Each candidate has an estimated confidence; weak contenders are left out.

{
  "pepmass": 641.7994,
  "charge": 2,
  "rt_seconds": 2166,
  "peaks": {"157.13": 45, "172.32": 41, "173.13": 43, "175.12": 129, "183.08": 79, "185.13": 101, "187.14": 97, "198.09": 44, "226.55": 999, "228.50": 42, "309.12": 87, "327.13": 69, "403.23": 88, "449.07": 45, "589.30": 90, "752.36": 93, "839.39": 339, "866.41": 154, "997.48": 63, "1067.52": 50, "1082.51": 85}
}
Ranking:
- EAGSVSYADIDR (secure)
Modified residues: none; Molecular formula: C53H83N15O22; Theoretical neutral mass: 1281.5837 Da; Mass error: +0.4 ppm; Share of listed intensity explained: 35%; Bonds covered: 6 of 11; Observed mass: 1281.584 Da
Ions assigned: y1 (175.12), b2-H2O (183.08), b4-H2O (327.13), y3 (403.23), y5 (589.30), y6 (752.36), y7 (839.39), y10 (1082.51)

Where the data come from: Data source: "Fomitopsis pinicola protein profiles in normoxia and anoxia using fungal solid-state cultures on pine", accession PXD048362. The sample material stems from Fomitopsis pinicola. Peptides were produced with trypsin as the protease. MS used: Orbitrap Exploris 480.